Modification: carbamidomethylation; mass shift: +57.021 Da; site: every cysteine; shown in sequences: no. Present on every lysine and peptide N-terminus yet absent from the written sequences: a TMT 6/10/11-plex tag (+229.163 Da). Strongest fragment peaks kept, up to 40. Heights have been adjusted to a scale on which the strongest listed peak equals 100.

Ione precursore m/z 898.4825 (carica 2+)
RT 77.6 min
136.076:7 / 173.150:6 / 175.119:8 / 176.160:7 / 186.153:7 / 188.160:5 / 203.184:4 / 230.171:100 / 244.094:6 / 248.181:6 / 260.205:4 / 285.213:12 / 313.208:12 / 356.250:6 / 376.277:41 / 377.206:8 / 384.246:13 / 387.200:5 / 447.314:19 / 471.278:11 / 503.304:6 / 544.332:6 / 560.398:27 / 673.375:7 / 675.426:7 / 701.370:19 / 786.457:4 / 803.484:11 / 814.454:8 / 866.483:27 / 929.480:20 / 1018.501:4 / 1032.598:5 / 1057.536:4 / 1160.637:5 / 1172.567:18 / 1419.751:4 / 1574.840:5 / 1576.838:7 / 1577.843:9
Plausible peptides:
1. M[Oxidation]ASTELDQDLAK (very strong)
Modified residues: oxidation on M1
Molecular formula: C70[13C]8H132N16[15N]2O27S
Precursor error: +3.6 ppm
Backbone bonds with an ion: 7 of 11
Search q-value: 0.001
Source protein: Neurofascin (Nfasc, Q810U3)
Organism: Mus musculus
Order not fixed by the main ion series: A2-T4, E5-D7
Marked peaks:
230.17 → intact tag
376.28 → y1
866.48 → prec-CH4SO(2+)
560.40 → y3
929.48 → b7-CH4SO
447.31 → y2
701.37 → y11-H2O(2+)
1172.57 → b9-CH4SO
384.25 → b2-CH4SO
803.48 → y5
471.28 → b3-CH4SO
814.45 → b6-CH4SO
377.21 → b1
675.43 → y4
1160.64 → y8
1419.75 → y11
786.46 → y5-NH3
1057.54 → b8-CH4SO

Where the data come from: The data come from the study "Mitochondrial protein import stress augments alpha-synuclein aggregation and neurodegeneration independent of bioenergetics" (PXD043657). This sample is of Mus musculus origin. Triton X-100 insoluble spinal cord fraction, EasyPep trypsin/Lys-C digestion, TMT labelling, pooled, high-pH reversed-phase fractionation into 8 fractions, 135 min nanoLC gradient, Orbitrap Fusion Lumos, MS2 at 50k resolution. Recorded for this sample: material: spinal cord, Triton X-100 insoluble fraction; extract: 0.5% Triton X-100 insoluble fraction. Protease for the digest: trypsin. MS instrument: Orbitrap Fusion Lumos.